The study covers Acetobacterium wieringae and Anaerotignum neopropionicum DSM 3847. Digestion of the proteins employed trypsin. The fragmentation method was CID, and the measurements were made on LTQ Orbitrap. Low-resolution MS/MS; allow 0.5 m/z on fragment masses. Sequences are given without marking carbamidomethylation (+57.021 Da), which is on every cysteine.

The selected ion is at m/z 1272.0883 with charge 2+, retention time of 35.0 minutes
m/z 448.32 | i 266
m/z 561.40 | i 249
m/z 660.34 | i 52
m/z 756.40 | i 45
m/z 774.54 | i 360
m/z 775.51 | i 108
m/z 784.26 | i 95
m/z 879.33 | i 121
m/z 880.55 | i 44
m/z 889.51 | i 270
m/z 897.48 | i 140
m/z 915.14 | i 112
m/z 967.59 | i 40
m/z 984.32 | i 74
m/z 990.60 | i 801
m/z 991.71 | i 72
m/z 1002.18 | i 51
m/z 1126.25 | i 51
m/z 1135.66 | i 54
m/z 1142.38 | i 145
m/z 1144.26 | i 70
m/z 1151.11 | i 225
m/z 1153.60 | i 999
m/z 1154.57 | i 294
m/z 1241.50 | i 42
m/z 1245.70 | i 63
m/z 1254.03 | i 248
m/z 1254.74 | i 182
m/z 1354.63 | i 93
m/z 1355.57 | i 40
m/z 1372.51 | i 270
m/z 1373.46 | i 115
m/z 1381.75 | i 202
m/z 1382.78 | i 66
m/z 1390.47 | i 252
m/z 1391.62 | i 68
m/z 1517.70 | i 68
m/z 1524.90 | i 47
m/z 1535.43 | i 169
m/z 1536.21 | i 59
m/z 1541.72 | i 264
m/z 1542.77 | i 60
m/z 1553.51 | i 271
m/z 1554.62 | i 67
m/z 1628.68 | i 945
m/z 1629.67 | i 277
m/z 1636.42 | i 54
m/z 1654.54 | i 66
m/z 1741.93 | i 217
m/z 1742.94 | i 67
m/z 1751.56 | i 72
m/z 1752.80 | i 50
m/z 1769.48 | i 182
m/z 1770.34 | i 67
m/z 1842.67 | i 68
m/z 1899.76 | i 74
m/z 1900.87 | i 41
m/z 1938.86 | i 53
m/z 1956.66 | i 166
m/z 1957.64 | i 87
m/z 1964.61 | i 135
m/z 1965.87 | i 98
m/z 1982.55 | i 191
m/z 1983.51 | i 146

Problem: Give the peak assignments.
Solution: 448.32 is y4, 561.40 is y5 +L, 660.34 is y6 +V, 774.54 is y7 +N, 889.51 is y8 +D, 990.60 is y9 +T, 1153.60 is y10 +Y, 1381.75 is y12 +DI, 1541.72 is y13 +C, 1628.68 is y14 +S, 1741.93 is y15 +L, 1899.76 is y17 +GT, 1956.66 is y18 +G, 1151.11 is y21²⁺ +QES, 1390.47 is b13, 1553.51 is b14 +Y, 1654.54 is b15 +T, 756.40 is y7-H2O, 1135.66 is y10-H2O, 1524.90 is y13-NH3, 1938.86 is y18-H2O, 784.26 is b8-H2O, 897.48 is b9-H2O, 984.32 is b10-H2O, 1372.51 is b13-H2O, 1965.87 is b18-NH3, 775.51 is y7 iso1, 991.71 is y9 iso1, 1154.57 is y10 iso1, 1373.46 is b13-H2O iso1, 1382.78 is y12 iso1, 1391.62 is b13 iso1, 1542.77 is y13 iso1, 1554.62 is b14 iso1, 1629.67 is y14 iso1, 1742.94 is y15 iso1, 1900.87 is y17 iso1, 1957.64 is y18 iso1

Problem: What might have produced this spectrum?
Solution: LEQESGGTLSCDIYTDNVLGSER [99%]

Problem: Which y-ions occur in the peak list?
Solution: y4, y5, y6, y7, y8, y9, y10, y12, y13, y14, y15, y17, y18 and y21.

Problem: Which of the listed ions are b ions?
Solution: b13, b14 and b15.

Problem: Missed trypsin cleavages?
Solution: Zero missed sites.

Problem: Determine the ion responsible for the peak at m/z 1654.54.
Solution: m/z 1654.54 is labelled b15, which refers to the first 15 residues (LEQESGGTLSCDIYT), charge 1+.